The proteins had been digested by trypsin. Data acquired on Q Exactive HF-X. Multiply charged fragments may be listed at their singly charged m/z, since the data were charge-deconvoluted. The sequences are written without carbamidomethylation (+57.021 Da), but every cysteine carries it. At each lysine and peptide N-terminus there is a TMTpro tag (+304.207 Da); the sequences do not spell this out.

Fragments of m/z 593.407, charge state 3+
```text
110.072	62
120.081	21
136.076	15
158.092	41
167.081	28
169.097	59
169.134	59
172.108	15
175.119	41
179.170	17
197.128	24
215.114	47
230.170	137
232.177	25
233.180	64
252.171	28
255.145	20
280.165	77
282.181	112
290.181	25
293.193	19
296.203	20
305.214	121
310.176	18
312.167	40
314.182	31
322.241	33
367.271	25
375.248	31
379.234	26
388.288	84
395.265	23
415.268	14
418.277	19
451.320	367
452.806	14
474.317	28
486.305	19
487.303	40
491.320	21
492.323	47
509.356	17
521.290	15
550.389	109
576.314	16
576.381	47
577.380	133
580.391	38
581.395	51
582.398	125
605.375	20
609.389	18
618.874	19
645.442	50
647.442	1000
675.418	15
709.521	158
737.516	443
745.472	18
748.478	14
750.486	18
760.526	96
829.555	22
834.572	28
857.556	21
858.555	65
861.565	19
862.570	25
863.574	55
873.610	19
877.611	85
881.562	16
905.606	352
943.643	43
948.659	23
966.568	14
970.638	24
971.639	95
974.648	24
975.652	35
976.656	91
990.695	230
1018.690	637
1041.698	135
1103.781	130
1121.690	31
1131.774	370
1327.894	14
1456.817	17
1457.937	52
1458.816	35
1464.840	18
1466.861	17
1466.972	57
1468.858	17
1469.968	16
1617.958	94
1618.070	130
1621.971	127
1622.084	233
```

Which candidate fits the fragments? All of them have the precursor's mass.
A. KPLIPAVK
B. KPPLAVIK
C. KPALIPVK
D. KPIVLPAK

C
Ion matches (b and y): 6 for A, 5 for B, 12 for C and 5 for D.

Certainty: firm
Fragment assignments: 169.097 internal-PA | 169.134 internal-PV-CO | 197.128 internal-PV | 282.181 internal-PAL | 305.214 whole tag | 395.265 internal-PALI | 451.320 y1 | 550.389 y2 | 647.442 y3 | 709.521 a1 | 737.516 b1 | 760.526 y4 | 834.572 b2 | 873.610 y5 | 877.611 a3 | 905.606 b3 | 990.695 a4 | 1018.690 b4 | 1041.698 y7 | 1103.781 a5 | 1131.774 b5 | 1327.894 b7